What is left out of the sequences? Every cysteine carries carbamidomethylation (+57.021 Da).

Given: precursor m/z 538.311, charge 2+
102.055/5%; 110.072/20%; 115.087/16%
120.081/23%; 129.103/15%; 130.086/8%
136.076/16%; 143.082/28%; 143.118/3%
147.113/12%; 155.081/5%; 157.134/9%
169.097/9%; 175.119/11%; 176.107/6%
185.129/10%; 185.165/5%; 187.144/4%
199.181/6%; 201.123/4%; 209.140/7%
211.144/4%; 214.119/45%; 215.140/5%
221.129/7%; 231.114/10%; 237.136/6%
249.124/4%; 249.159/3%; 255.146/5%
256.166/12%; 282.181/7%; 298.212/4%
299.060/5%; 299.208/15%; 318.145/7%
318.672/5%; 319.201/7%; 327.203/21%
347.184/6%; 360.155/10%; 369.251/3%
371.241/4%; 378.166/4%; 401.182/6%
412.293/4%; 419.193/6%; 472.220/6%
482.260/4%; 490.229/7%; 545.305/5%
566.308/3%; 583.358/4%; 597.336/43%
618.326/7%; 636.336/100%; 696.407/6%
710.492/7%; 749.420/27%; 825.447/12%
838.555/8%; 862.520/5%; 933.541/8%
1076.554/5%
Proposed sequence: AAALLPGYTAK (prob. 99%)
Modifications: none
Formula: C50H82N12O14
Matched intensity: 58%
Bond coverage: 7 of 10
Taxon: Trypanosoma brucei
Precursor neutral mass: 1074.607 Da
Peak identities:
y_1	147.11
y_3	319.20
y_4	482.26
y_6	636.34
y_6²⁺	318.67
y_7	749.42
y_9	933.54
b_2	143.08
b_3	214.12
b_4	327.20
y_1-H2O	129.10
y_1-NH3	130.09
y_2-NH3	201.12
y_6-H2O	618.33
a_2	115.09
a_4	299.21
internal PG	155.08
internal AL-CO	157.13
internal AL	185.13
internal LP	211.14
internal AAL	256.17
internal ALL	298.21
internal PGY	318.15
internal AALL	369.25
internal PGYT	419.19
internal PGYTA	490.23
imm Y	136.08

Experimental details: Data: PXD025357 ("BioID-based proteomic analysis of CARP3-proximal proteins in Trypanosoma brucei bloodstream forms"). Species: Trypanosoma brucei. Protease for the digest: trypsin. Spectra were acquired on Q Exactive. Fragments with a clear isotope pattern were recalculated as singly charged ions.